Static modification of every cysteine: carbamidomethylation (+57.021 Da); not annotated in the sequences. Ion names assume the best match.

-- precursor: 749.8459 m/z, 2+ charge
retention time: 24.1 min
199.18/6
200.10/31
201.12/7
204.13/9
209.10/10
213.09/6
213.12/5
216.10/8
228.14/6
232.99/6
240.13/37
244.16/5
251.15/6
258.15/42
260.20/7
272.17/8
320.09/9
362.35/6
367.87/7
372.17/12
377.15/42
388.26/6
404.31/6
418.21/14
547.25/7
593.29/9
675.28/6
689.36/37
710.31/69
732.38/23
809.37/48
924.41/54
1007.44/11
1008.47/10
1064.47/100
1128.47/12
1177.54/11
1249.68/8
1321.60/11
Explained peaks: 418.21 = y3 +NER; 547.25 = y4 +E; 710.31 = y5 +Y; 809.37 = y6 +V; 924.41 = y7 +D; 1128.47 = y9 +GM[Oxidation]; 258.15 = b3 +IGS; 1007.44 = y8-CH4SO; 1064.47 = y9-CH4SO; 1321.60 = y12-CH4SO; 240.13 = b3-H2O; 1177.54 = b11-H2O; 201.12 = internal SL; 320.09 = internal GM[Oxidation]D
Top candidate: IGSLGM[Oxidation]DVYENER
Certainty: secure, 99%
Chemical formula: C62H99N17O24S | Theoretical neutral mass: 1497.6770 Da | Precursor mass error: +0.2 ppm | Intensity explained: 60%

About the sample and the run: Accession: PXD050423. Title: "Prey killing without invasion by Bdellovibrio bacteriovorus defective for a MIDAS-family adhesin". Experimental condition: organism: Escherichia coli prey with Bdellovibrio bacteriovorus predator; strain: B. bacteriovorus HD100 Δbd0875 on E. coli S17-1; material: empty bdelloplasts enriched by Percoll gradient; genotype: predator deletion of bd0875 (MIDAS adhesin). Protein cleavage by trypsin. How were the spectra acquired? On Q Exactive, using HCD.